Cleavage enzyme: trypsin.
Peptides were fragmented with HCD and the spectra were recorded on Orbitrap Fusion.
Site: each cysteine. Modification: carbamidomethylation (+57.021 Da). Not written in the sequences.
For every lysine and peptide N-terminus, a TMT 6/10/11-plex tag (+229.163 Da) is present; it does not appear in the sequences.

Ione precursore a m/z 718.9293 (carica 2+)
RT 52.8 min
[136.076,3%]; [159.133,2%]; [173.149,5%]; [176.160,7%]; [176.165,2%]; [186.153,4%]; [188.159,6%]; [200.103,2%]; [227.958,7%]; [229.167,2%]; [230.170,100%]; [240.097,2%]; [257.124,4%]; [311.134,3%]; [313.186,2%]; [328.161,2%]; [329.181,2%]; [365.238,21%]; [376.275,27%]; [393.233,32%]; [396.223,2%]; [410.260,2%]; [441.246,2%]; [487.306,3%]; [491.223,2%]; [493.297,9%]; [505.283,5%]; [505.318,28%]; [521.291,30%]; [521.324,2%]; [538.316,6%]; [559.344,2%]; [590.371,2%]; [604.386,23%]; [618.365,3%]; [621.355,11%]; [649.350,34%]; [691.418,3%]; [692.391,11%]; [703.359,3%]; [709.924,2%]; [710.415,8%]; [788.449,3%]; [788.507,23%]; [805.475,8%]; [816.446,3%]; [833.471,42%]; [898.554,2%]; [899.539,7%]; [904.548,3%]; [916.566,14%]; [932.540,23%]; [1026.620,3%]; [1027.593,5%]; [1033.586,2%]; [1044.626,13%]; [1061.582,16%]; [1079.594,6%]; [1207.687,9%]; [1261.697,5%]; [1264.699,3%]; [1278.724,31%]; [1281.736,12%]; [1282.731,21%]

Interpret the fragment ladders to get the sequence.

The precursor sits at m/z 718.9293 with charge 2+, so the neutral mass is 1435.844 Da.

y ions: C-terminus first, starting mass water plus a proton (19.018):
y1 376.275: +357.257 = K(+229.16)
y2 505.318: +129.043 = E
y3 604.386: +99.068 = V
y5 788.507: +184.121 = a gap consistent with A + L/I
y6 916.566: +128.059 = Q
y7 1044.626: +128.060 = Q
Interval from the last y ion to the full peptide (MH+): 392.23 = Y with the terminal +229.16

b ladder, read from the N-terminal end, beginning with a proton (1.007):
b1 393.233: +392.226 = Y with the terminal +229.16
b2 521.291: +128.058 = Q
b3 649.350: +128.059 = Q
b5 833.471: +184.121 = a gap consistent with A + L/I
b6 932.540: +99.069 = V
b7 1061.582: +129.042 = E
From the end of the b ladder to the whole peptide (MH+, less water): 357.26 = K(+229.16)

That gives YQQ<gap 184.121>VEK; these steps do not settle the rest.

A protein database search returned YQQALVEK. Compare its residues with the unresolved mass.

- AL: calculated 184.121, observed 184.121
Its calculated mass is 1435.844 Da, and the precursor gives 1435.844.

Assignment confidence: 99%
Interpreted peaks: 136.076: imm. Y | 200.103: QA internal | 230.170: intact tag | 257.124: QQ internal | 313.186: QAL internal | 328.161: QQA internal | 365.238: a1 | 376.275: y1 | 393.233: b1 | 441.246: QQAL internal | 487.306: y2-H2O | 493.297: a2 | 505.318: y2 | 521.291: b2 | 604.386: y3 | 621.355: a3 | 649.350: b3 | 703.359: b4-NH3 | 709.924: parent-H2O++ | 710.415: parent-NH3++ | 788.507: y5 | 805.475: a5 | 816.446: b5-NH3 | 833.471: b5 | 898.554: y6-H2O | 899.539: y6-NH3 | 904.548: a6 | 916.566: y6 | 932.540: b6 | 1026.620: y7-H2O | 1027.593: y7-NH3 | 1033.586: a7 | 1044.626: y7 | 1061.582: b7